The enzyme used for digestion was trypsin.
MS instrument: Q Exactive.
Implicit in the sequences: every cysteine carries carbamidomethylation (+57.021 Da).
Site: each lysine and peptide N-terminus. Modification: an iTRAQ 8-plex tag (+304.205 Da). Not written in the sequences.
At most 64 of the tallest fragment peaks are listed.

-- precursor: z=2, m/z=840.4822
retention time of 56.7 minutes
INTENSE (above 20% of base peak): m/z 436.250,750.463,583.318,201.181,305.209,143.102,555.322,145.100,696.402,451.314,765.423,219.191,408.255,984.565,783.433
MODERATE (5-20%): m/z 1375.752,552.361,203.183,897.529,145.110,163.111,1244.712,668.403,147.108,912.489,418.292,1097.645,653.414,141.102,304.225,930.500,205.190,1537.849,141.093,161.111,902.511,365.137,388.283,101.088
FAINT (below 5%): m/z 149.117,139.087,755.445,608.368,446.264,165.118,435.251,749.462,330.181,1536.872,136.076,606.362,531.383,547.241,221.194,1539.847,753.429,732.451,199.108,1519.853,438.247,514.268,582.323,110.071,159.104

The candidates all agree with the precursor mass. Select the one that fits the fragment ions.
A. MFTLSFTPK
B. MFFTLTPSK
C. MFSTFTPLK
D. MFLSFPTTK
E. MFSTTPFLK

Candidate D. For the b and y ions, the match counts are 5 for A, 5 for B, 5 for C, 13 for D and 5 for E.

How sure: 0.99
Ion assignments: b1 = 436.250; y4 = 750.463; b2 = 583.318; intact tag = 305.209; a2 = 555.322; b3 = 696.402; y1 = 451.314; b4-H2O = 765.423; a1 = 408.255; y6 = 984.565; b4 = 783.433; y2 = 552.361; y5 = 897.529; y8 = 1244.712; a3 = 668.403; b5-H2O = 912.489; y7 = 1097.645; y3 = 653.414; b5 = 930.500; a5 = 902.511; y4-H2O = 732.451; int. PT = 199.108